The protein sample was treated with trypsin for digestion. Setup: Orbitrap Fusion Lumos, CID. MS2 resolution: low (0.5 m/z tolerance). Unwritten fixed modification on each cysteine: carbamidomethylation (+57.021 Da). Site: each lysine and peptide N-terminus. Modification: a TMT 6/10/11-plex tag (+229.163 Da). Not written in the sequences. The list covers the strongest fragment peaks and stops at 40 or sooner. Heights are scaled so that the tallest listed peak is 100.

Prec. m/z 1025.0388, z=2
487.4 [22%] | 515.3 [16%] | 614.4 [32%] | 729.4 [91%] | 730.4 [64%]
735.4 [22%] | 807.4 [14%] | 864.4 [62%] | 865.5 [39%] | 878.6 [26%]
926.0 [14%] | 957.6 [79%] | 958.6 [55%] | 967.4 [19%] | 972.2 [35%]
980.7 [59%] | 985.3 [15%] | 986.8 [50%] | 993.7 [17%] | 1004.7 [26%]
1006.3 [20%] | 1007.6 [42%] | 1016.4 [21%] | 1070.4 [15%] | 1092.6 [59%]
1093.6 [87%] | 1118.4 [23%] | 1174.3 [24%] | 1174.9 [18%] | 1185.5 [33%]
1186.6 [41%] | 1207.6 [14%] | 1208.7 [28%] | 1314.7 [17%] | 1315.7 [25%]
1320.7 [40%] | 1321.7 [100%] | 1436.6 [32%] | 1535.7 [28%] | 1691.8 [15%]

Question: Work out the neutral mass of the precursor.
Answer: The neutral mass is 2048.063 Da, from (m/z − 1.00728) × 2.

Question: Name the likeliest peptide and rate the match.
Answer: {"EGVVDLDLDELNVYAR": "99%"}

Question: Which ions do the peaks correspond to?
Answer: 735.4: y6 | 864.4: y7 | 1092.6: y9 | 1207.6: y10 | 1320.7: y11 | 515.3: b3 | 614.4: b4 | 729.4: b5 | 957.6: b7 | 1314.7: b10 | 487.4: a3 | 865.5: y7 iso1 | 958.6: b7 iso1

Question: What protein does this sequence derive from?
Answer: Nucleotidyltransferase MB21D2 (MB21D2, Q8IYB1), residues 95 to 110.